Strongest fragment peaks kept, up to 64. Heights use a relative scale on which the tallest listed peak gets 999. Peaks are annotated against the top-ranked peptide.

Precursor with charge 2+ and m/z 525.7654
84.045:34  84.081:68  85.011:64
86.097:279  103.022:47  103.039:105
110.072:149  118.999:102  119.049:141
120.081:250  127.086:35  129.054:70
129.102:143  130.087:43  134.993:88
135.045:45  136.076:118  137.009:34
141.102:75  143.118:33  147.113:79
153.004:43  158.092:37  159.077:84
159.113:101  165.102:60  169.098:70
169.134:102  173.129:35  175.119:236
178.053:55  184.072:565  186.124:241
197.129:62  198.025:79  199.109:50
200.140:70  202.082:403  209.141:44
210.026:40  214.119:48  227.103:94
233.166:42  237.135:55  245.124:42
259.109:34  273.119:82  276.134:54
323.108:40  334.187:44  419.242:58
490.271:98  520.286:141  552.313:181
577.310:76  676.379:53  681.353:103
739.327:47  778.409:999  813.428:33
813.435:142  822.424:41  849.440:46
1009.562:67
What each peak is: 175.119 (y1+), 552.313 (y4+), 681.353 (y5+), 778.409 (y6+), 849.440 (y7+), 202.082 (b2+), 273.119 (b3+), 158.092 (y1-NH3+), 184.072 (b2-H2O+), 245.124 (a3+), 141.102 (AP-CO internal), 169.098 (AP internal), 199.109 (PE-CO internal), 227.103 (PE internal), 84.045 (Imm-E-H2O), 86.097 (Imm-L/I), 136.076 (Imm-Y)
Likeliest peptide: (carb)-SAAPEYTLR - highly likely
Formula: C45H71N13O16 | Calculated monoisotopic mass: 1049.5142 Da | Precursor mass error: +2.0 ppm | Explained intensity: 49% | Bond coverage: 5 of 8 | Observed mass: 1049.516 Da

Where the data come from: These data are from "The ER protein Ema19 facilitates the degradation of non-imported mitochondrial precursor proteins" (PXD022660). The study's record names Chlamydomonas reinhardtii and Saccharomyces cerevisiae. Protease for the digest: trypsin. Acquisition was done on Q Exactive HF. Charge deconvolution was applied to those fragments whose charge was readable.